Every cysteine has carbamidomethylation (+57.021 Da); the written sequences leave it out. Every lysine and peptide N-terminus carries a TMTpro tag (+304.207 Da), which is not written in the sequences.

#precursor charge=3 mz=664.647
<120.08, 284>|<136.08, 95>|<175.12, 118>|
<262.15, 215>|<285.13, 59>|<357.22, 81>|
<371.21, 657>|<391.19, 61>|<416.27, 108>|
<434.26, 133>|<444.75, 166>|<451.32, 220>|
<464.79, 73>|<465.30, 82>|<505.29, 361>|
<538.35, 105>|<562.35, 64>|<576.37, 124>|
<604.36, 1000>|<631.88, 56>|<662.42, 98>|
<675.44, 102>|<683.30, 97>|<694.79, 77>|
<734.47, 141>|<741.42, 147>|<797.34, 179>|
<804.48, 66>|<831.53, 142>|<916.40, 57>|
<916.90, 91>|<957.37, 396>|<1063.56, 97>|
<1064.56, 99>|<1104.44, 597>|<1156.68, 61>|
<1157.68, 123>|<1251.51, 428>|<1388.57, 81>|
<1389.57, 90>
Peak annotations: 120.08 = immonium F, 136.08 = immonium Y, 175.12 = y1, 262.15 = y2, 285.13 = internal HF, 371.21 = b4²⁺, 391.19 = y3, 434.26 = b1, 444.75 = b5²⁺, 505.29 = b2, 576.37 = a3, 604.36 = b3, 683.30 = y5, 694.79 = y10²⁺, 741.42 = b4, 797.34 = y6, 957.37 = y7, 1104.44 = y8, 1251.51 = y9, 1388.57 = y10, 1389.57 = y10 13C
Best match: EAVHFFCNYEESR
Reliability: confident
PTMs: only the fixed ones
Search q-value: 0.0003
From protein: 4-aminobutyrate aminotransferase, mitochondrial (Abat, P61922)
Position in protein: 69-81
Taxon: Mus musculus
Neutral mass: 1990.919 Da
Stretches of unproven order: Y9-E10

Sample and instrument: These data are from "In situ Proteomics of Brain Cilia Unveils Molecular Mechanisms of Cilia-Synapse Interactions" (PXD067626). Sample organism: Mus musculus. Conditions of this sample: extract: streptavidin-enriched biotinylated proteins; fraction: fraction 5. The proteins were cleaved with trypsin. Frag. method: HCD.